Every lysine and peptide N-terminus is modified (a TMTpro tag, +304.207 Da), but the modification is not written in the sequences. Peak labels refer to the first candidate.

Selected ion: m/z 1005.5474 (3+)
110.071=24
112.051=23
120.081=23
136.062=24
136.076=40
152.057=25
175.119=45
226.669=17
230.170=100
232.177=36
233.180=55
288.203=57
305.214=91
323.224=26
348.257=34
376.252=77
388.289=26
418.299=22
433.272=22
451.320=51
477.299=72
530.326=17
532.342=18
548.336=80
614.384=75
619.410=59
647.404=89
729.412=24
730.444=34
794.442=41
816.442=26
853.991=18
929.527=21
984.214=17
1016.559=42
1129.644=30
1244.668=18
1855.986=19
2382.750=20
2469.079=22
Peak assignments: [(120.081, "imm F"), (136.076, "imm Y"), (305.214, "cleaved tag"), (348.257, "a_1"), (376.252, "b_1"), (451.320, "y_1"), (477.299, "b_2"), (530.326, "b_3-H2O"), (548.336, "b_3"), (614.384, "y_2"), (619.410, "a_4"), (647.404, "b_4"), (729.412, "y_3"), (730.444, "b_5-CH4SO"), (794.442, "b_5"), (816.442, "y_4"), (929.527, "y_5"), (984.214, "p-CH4SO 3+"), (1016.559, "y_6"), (1129.644, "y_7"), (1244.668, "y_8")]
Ranking:
* ATAVM[+15.9949]PDGQFKDISLSDYK: near certain, 99%
Modified residues: oxidation on M5
Chemical formula: C116[13C]21H219N25[15N]6O41S
Theoretical neutral mass: 3013.6252 Da
Intensity explained: 62%
Backbone bonds with an ion: 13 of 18
Source protein: Peroxiredoxin-1 (PRDX1, Q06830)
Organism: Homo sapiens
Stretches of unproven order: P6-K11

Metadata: Origin (species): Homo sapiens. Experimental condition: strain: LNCaP; material: nuclear lysate. Enzymatic digestion was performed using trypsin. MS2 spectra: HCD, acquired on Orbitrap Exploris 480.